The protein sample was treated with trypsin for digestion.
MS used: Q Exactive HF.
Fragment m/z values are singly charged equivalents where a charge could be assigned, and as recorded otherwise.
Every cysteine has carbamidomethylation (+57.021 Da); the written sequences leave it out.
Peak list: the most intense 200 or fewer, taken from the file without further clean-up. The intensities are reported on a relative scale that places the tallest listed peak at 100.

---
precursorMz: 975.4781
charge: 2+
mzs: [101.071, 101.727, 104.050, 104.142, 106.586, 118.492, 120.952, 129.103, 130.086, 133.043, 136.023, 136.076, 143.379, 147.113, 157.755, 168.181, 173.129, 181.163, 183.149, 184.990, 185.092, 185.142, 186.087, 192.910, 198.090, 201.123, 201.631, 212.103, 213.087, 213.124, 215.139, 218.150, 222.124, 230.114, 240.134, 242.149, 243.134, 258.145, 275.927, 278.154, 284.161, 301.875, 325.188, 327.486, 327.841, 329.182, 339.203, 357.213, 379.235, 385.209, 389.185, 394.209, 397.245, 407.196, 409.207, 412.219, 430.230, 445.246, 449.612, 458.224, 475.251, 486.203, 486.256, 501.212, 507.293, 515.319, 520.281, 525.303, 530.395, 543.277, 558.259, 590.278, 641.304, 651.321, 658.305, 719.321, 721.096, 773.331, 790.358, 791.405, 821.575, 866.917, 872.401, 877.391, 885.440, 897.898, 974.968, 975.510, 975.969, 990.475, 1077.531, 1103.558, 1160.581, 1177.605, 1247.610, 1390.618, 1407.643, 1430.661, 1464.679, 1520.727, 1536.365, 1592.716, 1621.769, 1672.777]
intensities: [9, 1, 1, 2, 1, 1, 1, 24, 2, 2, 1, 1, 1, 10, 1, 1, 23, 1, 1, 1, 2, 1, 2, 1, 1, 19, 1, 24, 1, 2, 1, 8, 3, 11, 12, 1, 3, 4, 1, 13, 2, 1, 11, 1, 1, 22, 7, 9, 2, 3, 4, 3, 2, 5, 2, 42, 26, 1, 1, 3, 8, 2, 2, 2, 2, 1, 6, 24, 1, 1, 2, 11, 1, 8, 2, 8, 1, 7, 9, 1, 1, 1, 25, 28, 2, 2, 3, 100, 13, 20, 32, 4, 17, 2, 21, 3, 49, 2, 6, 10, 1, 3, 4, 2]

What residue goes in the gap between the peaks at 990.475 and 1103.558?
Observed difference: 113.083. Matching residue: leucine or isoleucine (L/I). Residue mass: 113.084.

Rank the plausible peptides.
SIQTICSGLLSAEDQEAK
Est. probability: 0.99

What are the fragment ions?
1407.643,y13
412.219,b4-H2O
877.391,y8
430.230,b4
129.103,y1-H2O
212.103,QT-H2O internal
525.303,b5-H2O
173.129,a2
329.182,b3
1247.610,y12
990.475,y9
201.123,b2
240.134,SGL-H2O internal
230.114,QT internal
590.278,y5
1520.727,y14
147.113,y1
101.071,imm(Q)
790.358,y7
475.251,y4
719.321,y6
218.150,y2
773.331,y7-NH3
1103.558,y10
258.145,SGL internal
1621.769,y15
1390.618,y13-NH3
458.224,y4-NH3
130.086,y1-NH3
133.043,imm(C(cam))
543.277,y10-H2O++
215.139,TI internal
242.149,IQ internal

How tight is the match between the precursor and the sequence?
The theoretical m/z is 975.4779, which gives an error of +0.2 ppm.

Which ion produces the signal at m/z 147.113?
The signal at m/z 147.113 corresponds to y1, namely the last residue (K), charge 1+.